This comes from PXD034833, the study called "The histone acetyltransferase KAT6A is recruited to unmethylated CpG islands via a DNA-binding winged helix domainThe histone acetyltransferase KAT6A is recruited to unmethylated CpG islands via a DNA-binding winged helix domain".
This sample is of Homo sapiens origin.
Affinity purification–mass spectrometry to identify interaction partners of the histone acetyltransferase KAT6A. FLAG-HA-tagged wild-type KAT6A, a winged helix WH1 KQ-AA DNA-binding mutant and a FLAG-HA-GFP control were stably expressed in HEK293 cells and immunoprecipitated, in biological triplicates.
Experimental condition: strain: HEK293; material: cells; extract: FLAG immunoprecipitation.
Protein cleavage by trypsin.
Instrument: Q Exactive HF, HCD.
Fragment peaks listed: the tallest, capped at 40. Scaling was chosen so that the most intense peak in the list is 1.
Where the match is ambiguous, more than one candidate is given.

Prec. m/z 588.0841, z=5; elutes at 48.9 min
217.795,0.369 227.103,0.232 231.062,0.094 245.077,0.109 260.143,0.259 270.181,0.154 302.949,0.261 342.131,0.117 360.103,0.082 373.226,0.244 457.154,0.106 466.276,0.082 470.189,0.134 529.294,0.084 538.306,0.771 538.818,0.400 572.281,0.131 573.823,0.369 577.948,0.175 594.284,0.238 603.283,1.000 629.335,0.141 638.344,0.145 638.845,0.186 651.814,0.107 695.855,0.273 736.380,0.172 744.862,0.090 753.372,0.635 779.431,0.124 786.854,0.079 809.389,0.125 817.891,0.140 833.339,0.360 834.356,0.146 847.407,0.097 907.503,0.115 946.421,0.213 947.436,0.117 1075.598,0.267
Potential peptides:
1) MKLPEHPEGGEPEDDEAPAKGKFNWK 0.90
Mods: none
Calculated monoisotopic mass: 2935.3811 Da
Precursor mass error: +1.0 ppm
Matched intensity: 69%
Bonds covered: 11 of 25
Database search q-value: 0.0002
Protein match: Cell growth-regulating nucleolar protein (LYAR, Q9NX58)
Residues whose order the peaks leave open: M1-K2, P4-H6, P7-E11, P18-A19, K20-K26
Peak labels: 227.10 internal-PE, 231.06 internal-DD, 245.08 internal-ED, 260.14 b2, 342.13 internal-PED, 360.10 internal-EDD, 373.23 b3, 457.15 internal-PEDD, 470.19 internal-PEGGE, 538.31 y9^2+, 573.82 y10^2+, 577.95 y15^3+, 594.28 b11-H2O^2+, 603.28 b11^2+, 629.34 y11-H2O^2+, 638.34 y11^2+, 638.85 y11^2+ 13C, 651.81 b12^2+, 695.86 y12^2+, 736.38 b6, 744.86 y13-NH3^2+, 753.37 y13^2+, 817.89 y14^2+, 907.50 y7, 1075.60 y9